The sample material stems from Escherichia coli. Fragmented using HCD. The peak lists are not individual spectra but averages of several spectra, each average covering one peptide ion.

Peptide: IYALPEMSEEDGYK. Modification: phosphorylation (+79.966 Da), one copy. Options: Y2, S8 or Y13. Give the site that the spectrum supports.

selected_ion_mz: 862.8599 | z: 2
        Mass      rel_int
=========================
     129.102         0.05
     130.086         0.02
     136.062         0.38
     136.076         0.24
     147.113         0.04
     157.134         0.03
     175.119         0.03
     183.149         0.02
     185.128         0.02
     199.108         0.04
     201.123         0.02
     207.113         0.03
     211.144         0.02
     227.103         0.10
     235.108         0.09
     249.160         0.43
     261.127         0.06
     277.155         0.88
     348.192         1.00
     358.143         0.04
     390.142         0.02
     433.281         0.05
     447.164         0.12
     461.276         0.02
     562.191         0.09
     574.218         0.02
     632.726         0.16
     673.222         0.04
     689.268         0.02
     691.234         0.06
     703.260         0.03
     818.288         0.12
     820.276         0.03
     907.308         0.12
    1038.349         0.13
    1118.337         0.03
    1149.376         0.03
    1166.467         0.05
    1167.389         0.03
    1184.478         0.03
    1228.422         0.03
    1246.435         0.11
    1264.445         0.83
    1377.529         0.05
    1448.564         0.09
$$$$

The ion evidence from y3 at 447.164, y4 at 562.191 and y5 at 691.234 matches a modified Y13 and not a modification on S8. Putting the modification on Y13 matches b2 at 277.155, b3 at 348.192 and y10 at 1264.445; putting it on Y2 does not. The site is Y13, that is, IYALPEMSEEDGY[+79.9663]K.

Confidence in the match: 99%
Fragment assignments: 129.102: y1-H2O, 130.086: y1-NH3, 136.076: immonium Y, 147.113: y1, 157.134: internal-AL-CO, 183.149: internal-LP-CO, 185.128: internal-AL, 199.108: internal-PE-CO, 207.113: internal-YA-CO, 211.144: internal-LP, 227.103: internal-PE, 235.108: internal-YA, 249.160: a2, 277.155: b2, 348.192: b3, 358.143: internal-PEM, 390.142: y2, 433.281: a4, 447.164: y3, 461.276: b4, 562.191: y4, 574.218: internal-PEMSE, 632.726: y10^2, 673.222: y5-H2O, 689.268: y11^2, 691.234: y5, 703.260: internal-PEMSEE, 820.276: y6, 907.308: y7, 1038.349: y8, 1149.376: y9-H2O, 1167.389: y9, 1246.435: y10-H2O, 1264.445: y10, 1377.529: y11, 1448.564: y12